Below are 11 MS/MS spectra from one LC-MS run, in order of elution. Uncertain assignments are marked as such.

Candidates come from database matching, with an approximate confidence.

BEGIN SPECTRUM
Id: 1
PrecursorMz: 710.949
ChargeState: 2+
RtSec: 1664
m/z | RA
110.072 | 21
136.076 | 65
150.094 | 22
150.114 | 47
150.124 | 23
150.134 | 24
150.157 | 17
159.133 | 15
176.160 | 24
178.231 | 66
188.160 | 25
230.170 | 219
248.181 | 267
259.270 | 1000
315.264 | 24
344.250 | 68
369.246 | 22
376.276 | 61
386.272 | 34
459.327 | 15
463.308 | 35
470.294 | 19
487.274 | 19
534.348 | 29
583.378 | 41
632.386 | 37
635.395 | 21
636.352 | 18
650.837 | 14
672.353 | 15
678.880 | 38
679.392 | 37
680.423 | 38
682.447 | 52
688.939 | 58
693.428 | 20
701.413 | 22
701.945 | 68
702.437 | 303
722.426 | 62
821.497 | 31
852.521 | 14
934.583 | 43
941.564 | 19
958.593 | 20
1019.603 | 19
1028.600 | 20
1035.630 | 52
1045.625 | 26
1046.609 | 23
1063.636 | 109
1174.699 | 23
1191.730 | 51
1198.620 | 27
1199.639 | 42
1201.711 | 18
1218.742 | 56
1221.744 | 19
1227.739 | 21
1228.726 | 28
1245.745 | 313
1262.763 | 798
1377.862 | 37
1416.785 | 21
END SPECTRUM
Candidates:
1) [TMT6plex]-RTLVSTASK[TMT6plex] (99%)
Matched intensity: 24%
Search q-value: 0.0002
Stretches of unproven order: none
Fragment assignments:
intact tag 230.17
y1 376.28
b1 386.27
a2 459.33
y2 463.31
b2-NH3 470.29
y3 534.35
b3-NH3 583.38
y4 635.40
b4-NH3 682.45
p-H2O++ 701.95
p-NH3++ 702.44
y5 722.43
y6 821.50
y7 934.58
b7-NH3 941.56
b7 958.59
b8-NH3 1028.60
y8 1035.63
b8 1045.63

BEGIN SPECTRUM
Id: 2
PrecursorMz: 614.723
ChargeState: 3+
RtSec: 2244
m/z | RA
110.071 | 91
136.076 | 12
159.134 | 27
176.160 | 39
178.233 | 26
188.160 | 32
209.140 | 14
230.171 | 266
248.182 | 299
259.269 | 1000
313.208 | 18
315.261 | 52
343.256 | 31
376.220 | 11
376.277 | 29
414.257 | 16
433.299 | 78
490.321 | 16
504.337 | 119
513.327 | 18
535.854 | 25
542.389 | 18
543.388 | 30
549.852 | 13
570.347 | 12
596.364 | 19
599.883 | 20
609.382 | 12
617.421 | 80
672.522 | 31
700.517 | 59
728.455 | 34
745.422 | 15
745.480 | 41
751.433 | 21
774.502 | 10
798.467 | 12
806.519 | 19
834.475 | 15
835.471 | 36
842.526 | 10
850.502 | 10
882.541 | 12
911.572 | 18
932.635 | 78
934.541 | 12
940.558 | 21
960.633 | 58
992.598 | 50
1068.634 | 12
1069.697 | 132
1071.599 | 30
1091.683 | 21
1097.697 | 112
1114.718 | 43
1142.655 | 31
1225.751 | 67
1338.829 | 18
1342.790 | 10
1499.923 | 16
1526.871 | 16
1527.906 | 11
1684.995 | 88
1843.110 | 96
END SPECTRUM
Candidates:
1) [TMT6plex]-IK[TMT6plex]PYHQIAGK[TMT6plex] (99%)
Matched intensity: 39%
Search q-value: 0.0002
Stretches of unproven order: P3-Y4
Fragment assignments:
imm(H) 110.07
imm(Y) 136.08
intact tag 230.17
a1 315.26
b1 343.26
y1 376.28
y2 433.30
y3 504.34
y4 617.42
a2 672.52
b2 700.52
y5-NH3 728.46
y5 745.48
y6 882.54
a4 932.64
b4 960.63
a5 1069.70
b5 1097.70
y8 1142.66
b6 1225.75
b7 1338.83
y9 1499.92

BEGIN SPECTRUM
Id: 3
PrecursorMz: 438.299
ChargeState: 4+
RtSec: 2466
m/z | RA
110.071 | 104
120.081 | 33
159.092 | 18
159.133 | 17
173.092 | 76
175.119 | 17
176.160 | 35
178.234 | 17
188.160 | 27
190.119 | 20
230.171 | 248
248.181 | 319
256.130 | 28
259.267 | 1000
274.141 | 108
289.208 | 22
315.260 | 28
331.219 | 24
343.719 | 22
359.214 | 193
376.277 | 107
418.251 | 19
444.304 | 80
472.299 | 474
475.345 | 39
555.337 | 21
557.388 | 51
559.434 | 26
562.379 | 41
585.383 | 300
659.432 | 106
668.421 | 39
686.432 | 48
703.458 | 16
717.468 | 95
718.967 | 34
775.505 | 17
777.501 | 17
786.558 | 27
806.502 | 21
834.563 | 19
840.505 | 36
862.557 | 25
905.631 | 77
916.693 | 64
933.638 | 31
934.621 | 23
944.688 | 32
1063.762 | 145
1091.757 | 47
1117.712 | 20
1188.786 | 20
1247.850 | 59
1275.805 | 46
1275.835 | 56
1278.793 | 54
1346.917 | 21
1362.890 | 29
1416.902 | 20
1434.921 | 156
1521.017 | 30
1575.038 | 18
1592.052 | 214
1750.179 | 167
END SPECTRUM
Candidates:
1) [TMT6plex]-K[TMT6plex]K[TMT6plex]FPSVK[TMT6plex] (90%)
Matched intensity: 22%
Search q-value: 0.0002
Stretches of unproven order: K1-K2
Fragment assignments:
imm(F) 120.08
intact tag 230.17
y1 376.28
y2 475.35
a1 559.43
y3 562.38
y4 659.43
y5 806.50
a2 916.69
b2 944.69
a3 1063.76
b3 1091.76
a5 1247.85
b5 1275.84
p 1750.18

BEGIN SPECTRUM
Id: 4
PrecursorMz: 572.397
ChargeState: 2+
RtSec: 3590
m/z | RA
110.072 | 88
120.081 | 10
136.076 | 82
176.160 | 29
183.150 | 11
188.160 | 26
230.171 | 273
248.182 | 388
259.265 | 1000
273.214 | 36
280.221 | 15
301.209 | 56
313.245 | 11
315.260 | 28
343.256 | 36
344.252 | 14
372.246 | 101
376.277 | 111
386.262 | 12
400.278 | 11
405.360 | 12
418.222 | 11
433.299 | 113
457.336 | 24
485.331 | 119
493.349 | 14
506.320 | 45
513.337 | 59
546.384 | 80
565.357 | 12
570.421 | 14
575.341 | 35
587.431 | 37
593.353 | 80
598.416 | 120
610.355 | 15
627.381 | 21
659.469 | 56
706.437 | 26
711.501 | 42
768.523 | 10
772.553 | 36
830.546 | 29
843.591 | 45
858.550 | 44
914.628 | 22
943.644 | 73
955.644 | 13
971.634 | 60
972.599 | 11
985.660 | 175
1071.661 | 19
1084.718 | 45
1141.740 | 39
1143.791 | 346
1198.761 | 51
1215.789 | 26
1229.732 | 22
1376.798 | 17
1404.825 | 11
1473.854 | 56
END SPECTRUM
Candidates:
1) [TMT6plex]-AALLIGK[TMT6plex] (99%)
Matched intensity: 36%
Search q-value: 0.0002
Stretches of unproven order: none
Fragment assignments:
intact tag 230.17
a1 273.21
b1 301.21
a2 344.25
b2 372.25
y1 376.28
y2 433.30
a3 457.34
b3 485.33
y3 546.38
a4 570.42
b4 598.42
y4 659.47
b5 711.50
b6 768.52
y5 772.55
y6 843.59
p 1143.79

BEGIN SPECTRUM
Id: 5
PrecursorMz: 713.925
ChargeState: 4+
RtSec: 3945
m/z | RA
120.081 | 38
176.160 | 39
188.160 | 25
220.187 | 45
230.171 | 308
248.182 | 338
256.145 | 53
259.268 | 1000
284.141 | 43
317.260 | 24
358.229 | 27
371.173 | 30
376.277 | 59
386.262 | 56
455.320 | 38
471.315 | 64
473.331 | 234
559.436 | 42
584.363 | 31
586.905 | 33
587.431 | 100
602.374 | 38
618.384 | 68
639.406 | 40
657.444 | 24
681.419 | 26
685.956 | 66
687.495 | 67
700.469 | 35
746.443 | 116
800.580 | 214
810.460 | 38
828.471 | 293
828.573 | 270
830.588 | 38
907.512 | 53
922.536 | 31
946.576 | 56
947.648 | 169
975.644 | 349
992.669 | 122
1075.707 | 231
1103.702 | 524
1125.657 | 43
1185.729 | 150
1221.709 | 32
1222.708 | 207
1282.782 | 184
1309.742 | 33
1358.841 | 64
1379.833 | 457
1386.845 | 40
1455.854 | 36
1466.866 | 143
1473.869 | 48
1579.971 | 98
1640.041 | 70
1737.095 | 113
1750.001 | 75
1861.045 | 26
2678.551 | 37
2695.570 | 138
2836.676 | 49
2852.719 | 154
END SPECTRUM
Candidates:
1) [TMT6plex]-QLFQPWSPPK[TMT6plex]PEEPK[TMT6plex]K[TMT6plex] (70%)
2) [TMT6plex]-QLFQPWSPPK[TMT6plex]PEEK[TMT6plex]PK[TMT6plex] (20%)
Fragment assignments (top candidate):
imm(F) 120.08
intact tag 230.17
b1 358.23
y1 376.28
b2 471.32
y6-H2O++ 584.36
b3 618.38
b4 746.44
y3 830.59
y6 1185.73
y8 1640.04
y9 1737.10

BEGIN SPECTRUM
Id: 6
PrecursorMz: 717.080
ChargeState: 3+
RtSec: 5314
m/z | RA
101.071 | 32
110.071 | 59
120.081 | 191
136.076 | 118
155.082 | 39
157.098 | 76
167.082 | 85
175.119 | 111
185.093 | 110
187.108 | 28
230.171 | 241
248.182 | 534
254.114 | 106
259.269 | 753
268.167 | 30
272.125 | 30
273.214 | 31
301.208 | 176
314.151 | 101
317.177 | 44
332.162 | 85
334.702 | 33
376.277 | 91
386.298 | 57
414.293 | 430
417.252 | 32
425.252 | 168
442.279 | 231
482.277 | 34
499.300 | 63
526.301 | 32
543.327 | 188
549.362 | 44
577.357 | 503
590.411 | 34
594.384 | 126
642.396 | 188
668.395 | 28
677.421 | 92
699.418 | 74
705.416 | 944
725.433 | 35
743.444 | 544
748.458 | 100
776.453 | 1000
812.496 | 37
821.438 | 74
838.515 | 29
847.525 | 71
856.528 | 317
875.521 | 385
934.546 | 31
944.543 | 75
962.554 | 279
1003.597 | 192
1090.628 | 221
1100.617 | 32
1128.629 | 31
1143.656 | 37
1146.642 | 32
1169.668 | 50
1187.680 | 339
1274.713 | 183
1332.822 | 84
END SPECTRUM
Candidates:
1) [TMT6plex]-AIYQAVSPSFLTVTPGIR (99%)
Matched intensity: 79%
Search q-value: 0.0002
Stretches of unproven order: P15-I17
Fragment assignments:
imm(Q) 101.07
imm(F) 120.08
imm(Y) 136.08
internal PG 155.08
internal SP-CO 157.10
internal SP-H2O 167.08
y1 175.12
internal SP 185.09
internal VS 187.11
intact tag 230.17
internal SPS-H2O 254.11
internal PGI 268.17
internal SPS 272.13
a1 273.21
b1 301.21
internal PSF-H2O 314.15
internal PSF 332.16
a2 386.30
b2 414.29
y4-NH3 425.25
y4 442.28
y5-NH3 526.30
y5 543.33
a3 549.36
b3 577.36
y6 642.40
a4 677.42
b4 705.42
y7-H2O 725.43
y7 743.44
a5 748.46
b5 776.45
y8-H2O 838.52
a6 847.53
y8 856.53
b6 875.52
b7-H2O 944.54
b7 962.55
y9 1003.60
y10 1090.63
b9-H2O 1128.63
b9 1146.64
y11-H2O 1169.67
y11 1187.68
y12 1274.71

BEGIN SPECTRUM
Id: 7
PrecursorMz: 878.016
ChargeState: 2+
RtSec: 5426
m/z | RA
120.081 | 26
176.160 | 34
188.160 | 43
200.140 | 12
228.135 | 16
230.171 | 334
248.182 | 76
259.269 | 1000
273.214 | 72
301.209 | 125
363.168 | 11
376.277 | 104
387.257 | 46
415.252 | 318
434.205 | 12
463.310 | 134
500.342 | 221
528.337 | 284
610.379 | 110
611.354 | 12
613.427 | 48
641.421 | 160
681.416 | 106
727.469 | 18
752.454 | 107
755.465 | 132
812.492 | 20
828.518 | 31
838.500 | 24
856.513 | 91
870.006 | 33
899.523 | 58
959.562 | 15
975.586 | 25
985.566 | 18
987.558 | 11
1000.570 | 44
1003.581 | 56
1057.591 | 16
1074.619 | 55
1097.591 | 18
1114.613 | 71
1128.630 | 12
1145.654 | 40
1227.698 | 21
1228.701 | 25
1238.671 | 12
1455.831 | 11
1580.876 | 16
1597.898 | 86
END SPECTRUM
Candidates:
1) [TMT6plex]-ANLINTFAAFSK[TMT6plex] (99%)
Matched intensity: 69%
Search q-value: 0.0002
Stretches of unproven order: none
Fragment assignments:
imm(F) 120.08
internal NL-CO 200.14
internal NL 228.14
intact tag 230.17
a1 273.21
b1 301.21
internal NTF 363.17
y1 376.28
a2 387.26
b2 415.25
internal NTFA 434.21
y2 463.31
a3 500.34
b3 528.34
y3 610.38
a4 613.43
b4 641.42
y4 681.42
a5 727.47
y5 752.45
b5 755.47
a6 828.52
b6-H2O 838.50
b6 856.51
y6 899.52
a7 975.59
b7-H2O 985.57
y7 1000.57
b7 1003.58
b8-NH3 1057.59
b8 1074.62
y8-NH3 1097.59
y8 1114.61
b9-NH3 1128.63
b9 1145.65
y9 1227.70
y9 13C 1228.70

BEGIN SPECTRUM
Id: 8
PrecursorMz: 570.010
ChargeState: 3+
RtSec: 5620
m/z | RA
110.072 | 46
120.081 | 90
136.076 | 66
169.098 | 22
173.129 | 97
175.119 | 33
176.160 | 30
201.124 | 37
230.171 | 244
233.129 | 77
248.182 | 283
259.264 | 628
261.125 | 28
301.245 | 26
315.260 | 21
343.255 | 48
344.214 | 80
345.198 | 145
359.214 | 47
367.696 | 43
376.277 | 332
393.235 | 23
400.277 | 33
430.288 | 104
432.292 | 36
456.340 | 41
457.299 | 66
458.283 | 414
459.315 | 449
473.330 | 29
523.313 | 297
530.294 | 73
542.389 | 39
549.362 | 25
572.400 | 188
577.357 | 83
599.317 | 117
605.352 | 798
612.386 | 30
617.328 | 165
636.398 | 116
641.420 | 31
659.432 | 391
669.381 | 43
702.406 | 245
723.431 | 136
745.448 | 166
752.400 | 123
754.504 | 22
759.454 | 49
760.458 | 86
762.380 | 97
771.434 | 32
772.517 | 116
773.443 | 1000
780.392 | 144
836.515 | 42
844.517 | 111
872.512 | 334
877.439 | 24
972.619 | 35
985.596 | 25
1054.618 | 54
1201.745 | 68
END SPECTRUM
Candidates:
1) [TMT6plex]-DIFPAVLSLM[Oxidation]K[TMT6plex] (99%)
Matched intensity: 68%
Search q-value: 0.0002
Stretches of unproven order: none
Fragment assignments:
imm(F) 120.08
internal PA 169.10
internal LS-CO 173.13
internal LS 201.12
intact tag 230.17
b1 345.20
y1 376.28
a2 430.29
b2 458.28
y2-CH4SO 459.32
y2 523.31
y3-CH4SO 572.40
a3 577.36
b3 605.35
y3 636.40
y4-CH4SO 659.43
b4 702.41
y4 723.43
a5 745.45
y5-CH4SO 772.52
b5 773.44
y5 836.52
a6 844.52
b6 872.51
b7 985.60
b8-H2O 1054.62

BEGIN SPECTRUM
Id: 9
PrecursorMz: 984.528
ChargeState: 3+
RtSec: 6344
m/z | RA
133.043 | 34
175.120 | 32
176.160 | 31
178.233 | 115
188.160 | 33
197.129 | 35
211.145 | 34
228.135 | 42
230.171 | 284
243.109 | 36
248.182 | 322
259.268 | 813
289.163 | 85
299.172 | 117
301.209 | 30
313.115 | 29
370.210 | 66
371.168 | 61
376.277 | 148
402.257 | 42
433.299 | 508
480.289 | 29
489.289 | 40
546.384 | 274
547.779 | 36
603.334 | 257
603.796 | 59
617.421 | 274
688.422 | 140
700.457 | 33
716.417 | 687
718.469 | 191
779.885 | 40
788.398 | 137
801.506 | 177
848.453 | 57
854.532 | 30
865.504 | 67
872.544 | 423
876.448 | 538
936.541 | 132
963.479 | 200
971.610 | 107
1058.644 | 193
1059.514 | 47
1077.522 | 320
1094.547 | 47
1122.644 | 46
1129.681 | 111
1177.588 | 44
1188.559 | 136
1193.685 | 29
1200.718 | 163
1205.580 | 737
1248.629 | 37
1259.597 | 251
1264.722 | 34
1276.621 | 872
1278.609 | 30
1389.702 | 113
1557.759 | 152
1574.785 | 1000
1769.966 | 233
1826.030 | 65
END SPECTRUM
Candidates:
1) [TMT6plex]-ATSNIC[Carbamidomethyl]SNQALNALAASVAM[Oxidation]TALGK[TMT6plex] (99%)
Matched intensity: 80%
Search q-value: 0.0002
Stretches of unproven order: N12-A13, S17-V18
Fragment assignments:
imm(C(cam)) 133.04
internal NI 228.14
intact tag 230.17
internal NQ 243.11
internal ALN 299.17
b1 301.21
internal ALNA 370.21
y1 376.28
b2 402.26
y2 433.30
b3 489.29
y3 546.38
b4 603.33
y4 617.42
a5 688.42
y5-H2O 700.46
b5 716.42
y5 718.47
y6-CH4SO 801.51
a6 848.45
y6 865.50
y7-CH4SO 872.54
b6 876.45
y7 936.54
b7 963.48
y8-CH4SO 971.61
y9-CH4SO 1058.64
b8-H2O 1059.51
b8 1077.52
y9 1122.64
y10-CH4SO 1129.68
a9 1177.59
b9-NH3 1188.56
y10 1193.69
y11-CH4SO 1200.72
b9 1205.58
a10 1248.63
b10-NH3 1259.60
y11 1264.72
b10 1276.62
b11 1389.70
b13-NH3 1557.76
b13 1574.79

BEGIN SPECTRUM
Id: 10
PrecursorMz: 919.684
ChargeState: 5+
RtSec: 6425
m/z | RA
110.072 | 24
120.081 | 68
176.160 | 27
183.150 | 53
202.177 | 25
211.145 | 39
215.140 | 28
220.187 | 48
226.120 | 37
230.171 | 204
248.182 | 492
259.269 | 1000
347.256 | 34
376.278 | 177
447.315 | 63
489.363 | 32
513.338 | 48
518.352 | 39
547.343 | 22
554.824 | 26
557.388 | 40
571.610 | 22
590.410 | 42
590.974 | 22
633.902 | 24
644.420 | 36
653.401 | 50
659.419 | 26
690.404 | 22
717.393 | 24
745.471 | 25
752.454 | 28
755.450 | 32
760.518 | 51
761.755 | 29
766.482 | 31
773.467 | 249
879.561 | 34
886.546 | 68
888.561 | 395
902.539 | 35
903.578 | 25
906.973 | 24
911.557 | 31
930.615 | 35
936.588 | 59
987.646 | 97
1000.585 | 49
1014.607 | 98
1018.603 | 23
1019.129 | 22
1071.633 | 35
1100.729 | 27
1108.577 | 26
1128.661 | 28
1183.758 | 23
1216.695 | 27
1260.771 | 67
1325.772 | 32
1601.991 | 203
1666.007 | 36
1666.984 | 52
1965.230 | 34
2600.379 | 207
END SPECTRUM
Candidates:
1) [TMT6plex]-LTLSELQGGSFTITNGGTFGSLM[Oxidation]STPILNSPQVGILGM[Oxidation]HK[TMT6plex] (90%)
Matched intensity: 28%
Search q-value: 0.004
Stretches of unproven order: L1-L3, S10-V33, G34-L36, G37-M38
Fragment assignments:
imm(H) 110.07
imm(F) 120.08
intact tag 230.17
y1 376.28
y2 513.34
b3 557.39
b4 644.42
y4 717.39
a5 745.47
b5-H2O 755.45
y5-CH4SO 766.48
b5 773.47
y6-CH4SO 879.56
b6 886.55
y7-CH4SO 936.59
y7 1000.59
b7 1014.61
b8 1071.63
b9 1128.66
y10-CH4SO 1260.77

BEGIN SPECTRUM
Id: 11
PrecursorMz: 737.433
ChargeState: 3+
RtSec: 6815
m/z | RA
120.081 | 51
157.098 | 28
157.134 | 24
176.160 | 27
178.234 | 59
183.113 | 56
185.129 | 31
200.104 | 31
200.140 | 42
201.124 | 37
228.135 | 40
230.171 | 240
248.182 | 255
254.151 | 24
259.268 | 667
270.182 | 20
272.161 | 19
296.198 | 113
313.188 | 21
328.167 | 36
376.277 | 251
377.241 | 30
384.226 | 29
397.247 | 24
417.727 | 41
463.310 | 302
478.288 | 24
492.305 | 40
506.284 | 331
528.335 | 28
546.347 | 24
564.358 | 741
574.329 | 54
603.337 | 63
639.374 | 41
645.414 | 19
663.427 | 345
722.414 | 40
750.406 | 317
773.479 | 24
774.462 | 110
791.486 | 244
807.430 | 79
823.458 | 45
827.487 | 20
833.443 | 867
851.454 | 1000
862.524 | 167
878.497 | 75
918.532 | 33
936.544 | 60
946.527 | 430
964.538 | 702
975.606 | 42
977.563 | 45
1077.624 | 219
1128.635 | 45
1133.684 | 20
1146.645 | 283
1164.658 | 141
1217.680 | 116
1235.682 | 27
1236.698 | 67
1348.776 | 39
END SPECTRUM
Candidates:
1) [TMT6plex]-FEPFTLLSALAQVTSK[TMT6plex] (99%)
Matched intensity: 81%
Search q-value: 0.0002
Stretches of unproven order: none
Fragment assignments:
imm(F) 120.08
internal AL-CO 157.13
internal LS-H2O 183.11
internal AL 185.13
internal AQ 200.10
internal QV-CO 200.14
internal LS 201.12
internal QV 228.14
intact tag 230.17
internal LSA-H2O 254.15
internal LSA 272.16
internal LAQ 313.19
y1 376.28
b1 377.24
internal ALAQ 384.23
y2 463.31
a2 478.29
b2 506.28
y3-H2O 546.35
y3 564.36
b3 603.34
y4-H2O 645.41
y4 663.43
a4 722.41
b4 750.41
y5-H2O 773.48
y5-NH3 774.46
y5 791.49
a5 823.46
b5-H2O 833.44
b5 851.45
y6 862.52
a6 936.54
b6-H2O 946.53
b6 964.54
y7 975.61
b7 1077.62
y9 1133.68
b8-H2O 1146.65
b8 1164.66
b9-H2O 1217.68
b10 1348.78

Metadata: The sample material stems from Bacillus subtilis PY79. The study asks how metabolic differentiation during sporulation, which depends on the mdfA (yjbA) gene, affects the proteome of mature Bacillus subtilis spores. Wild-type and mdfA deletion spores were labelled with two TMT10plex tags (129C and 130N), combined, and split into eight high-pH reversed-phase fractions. Sample details: strain: PY79; material: mature spores; extract: high pH reversed-phase peptide fraction; fraction: 8. Digestion enzyme: trypsin. Measurements were performed with Orbitrap Fusion as the instrument.